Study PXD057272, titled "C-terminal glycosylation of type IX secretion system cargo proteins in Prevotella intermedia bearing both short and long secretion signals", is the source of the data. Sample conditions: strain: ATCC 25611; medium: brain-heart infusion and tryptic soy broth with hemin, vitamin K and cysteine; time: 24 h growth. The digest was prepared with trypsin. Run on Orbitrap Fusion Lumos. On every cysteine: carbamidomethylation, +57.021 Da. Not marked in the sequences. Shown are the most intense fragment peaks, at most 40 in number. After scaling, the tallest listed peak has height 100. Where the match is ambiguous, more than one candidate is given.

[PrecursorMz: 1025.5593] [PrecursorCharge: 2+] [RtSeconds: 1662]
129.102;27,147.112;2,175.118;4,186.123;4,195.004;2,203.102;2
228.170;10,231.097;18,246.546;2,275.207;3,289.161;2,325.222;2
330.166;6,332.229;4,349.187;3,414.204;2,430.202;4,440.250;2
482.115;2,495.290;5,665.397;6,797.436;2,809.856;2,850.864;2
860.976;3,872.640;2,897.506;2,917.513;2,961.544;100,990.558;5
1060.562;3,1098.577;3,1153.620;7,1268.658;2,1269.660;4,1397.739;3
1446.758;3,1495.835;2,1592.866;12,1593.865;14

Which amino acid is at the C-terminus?
Lysine, i.e. K.

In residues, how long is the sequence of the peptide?
18 residues in total.

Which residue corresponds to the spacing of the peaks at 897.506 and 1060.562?
The two peaks differ by 163.056; this matches tyrosine (Y), residue mass 163.063.

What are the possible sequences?
1. TEVKPVKDYPIDAVYGKK: 99%

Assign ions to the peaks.
147.112 y1, 275.207 y2, 332.229 y3, 495.290 y4, 665.397 y6, 990.558 y9, 1153.620 y10, 1268.658 y11, 1495.835 y13, 1592.866 y14, 860.976 y15^2, 231.097 b2, 330.166 b3, 897.506 b8, 1060.562 b9, 129.102 y1-H2O, 440.250 b4-H2O, 203.102 a2, 325.222 int(VKP), 349.187 int(YGK), 1593.865 y14 iso1

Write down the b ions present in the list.
b2, b3, b8 and b9.

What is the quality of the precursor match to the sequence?
The m/z calculates to 1025.5646, so the error is -5.2 ppm.